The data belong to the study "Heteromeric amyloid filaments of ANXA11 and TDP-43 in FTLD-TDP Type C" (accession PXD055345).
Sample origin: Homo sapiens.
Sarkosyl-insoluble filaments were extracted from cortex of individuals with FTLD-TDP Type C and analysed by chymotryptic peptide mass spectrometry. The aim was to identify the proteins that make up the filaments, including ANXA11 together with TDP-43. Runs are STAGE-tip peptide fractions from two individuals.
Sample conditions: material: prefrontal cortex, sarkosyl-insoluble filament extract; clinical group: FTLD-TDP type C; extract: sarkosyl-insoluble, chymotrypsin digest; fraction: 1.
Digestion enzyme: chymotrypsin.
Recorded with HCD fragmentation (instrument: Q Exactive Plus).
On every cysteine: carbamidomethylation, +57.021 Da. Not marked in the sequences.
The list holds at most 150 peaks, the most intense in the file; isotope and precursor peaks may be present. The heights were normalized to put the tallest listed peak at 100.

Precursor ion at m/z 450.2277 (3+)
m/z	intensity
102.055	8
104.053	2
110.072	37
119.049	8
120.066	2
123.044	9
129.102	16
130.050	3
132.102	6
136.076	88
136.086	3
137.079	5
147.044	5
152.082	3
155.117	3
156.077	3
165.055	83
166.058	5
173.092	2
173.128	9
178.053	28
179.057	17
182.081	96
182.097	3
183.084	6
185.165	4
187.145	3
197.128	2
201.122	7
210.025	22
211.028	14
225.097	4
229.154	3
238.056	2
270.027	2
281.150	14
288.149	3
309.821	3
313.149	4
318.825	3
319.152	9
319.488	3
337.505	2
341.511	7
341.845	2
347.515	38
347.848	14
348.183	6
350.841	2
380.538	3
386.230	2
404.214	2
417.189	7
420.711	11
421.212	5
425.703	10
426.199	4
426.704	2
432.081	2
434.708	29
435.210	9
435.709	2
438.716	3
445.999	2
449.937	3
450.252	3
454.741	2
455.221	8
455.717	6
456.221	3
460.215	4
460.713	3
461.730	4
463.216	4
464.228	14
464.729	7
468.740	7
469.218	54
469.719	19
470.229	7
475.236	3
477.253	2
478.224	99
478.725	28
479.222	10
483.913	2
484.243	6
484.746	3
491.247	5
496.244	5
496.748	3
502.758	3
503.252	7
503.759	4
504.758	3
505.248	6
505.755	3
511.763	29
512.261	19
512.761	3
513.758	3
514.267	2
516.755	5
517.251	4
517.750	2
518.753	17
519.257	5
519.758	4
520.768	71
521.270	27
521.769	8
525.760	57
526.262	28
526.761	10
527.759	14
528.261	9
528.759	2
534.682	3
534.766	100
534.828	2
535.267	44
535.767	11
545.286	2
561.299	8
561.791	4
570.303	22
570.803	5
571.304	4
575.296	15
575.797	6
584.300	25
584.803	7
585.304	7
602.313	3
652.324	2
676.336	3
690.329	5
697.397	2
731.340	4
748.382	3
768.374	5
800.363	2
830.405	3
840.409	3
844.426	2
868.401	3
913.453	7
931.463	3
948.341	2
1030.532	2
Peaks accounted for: Imm-E = 102.055, Imm-M = 104.053, Imm-H = 110.072, Imm-Y = 136.076, Imm-Y M+1 = 137.079, int. SI-CO = 173.128, y1 = 182.081, y1 M+1 = 183.084, int. SI = 201.122, int. HS = 225.097, y2 = 281.150, b2 = 288.149, b3 = 417.189, b7-H2O^2 = 425.703, b7-NH3^2 = 426.199, b7-NH3^2 M+1 = 426.704, b7^2 = 434.708, b7^2 M+1 = 435.210, b7^2 M+2 = 435.709, b8-H2O^2 = 469.218, b8-H2O^2 M+1 = 469.719, b8^2 = 478.224, b8^2 M+1 = 478.725, b8^2 M+2 = 479.222, b9-H2O^2 = 525.760, b9-H2O^2 M+1 = 526.262, b9-H2O^2 M+2 = 526.761, b9^2 = 534.766, b9^2 M+1 = 535.267, b9^2 M+2 = 535.767, b4 = 545.286, b10-H2O^2 = 575.296, b10-H2O^2 M+1 = 575.797, b10^2 = 584.300, b10^2 M+1 = 584.803, b10^2 M+2 = 585.304, b5 = 602.313, a7 = 840.409, b7 = 868.401
Peptide candidates: {"RMEKGEHSIVY": "99%"}
PTMs: none; Chemical formula: C58H93N17O18S; Theoretical neutral mass: 1347.6605 Da; Share of listed intensity explained: 51%; Bonds covered: 8 of 10; Protein match: Peptidyl-prolyl cis-trans isomerase FKBP4 (FKBP4, Q02790); Measured neutral mass: 1347.661 Da; Order not fixed by the main ion series: R1-M2, E6-H7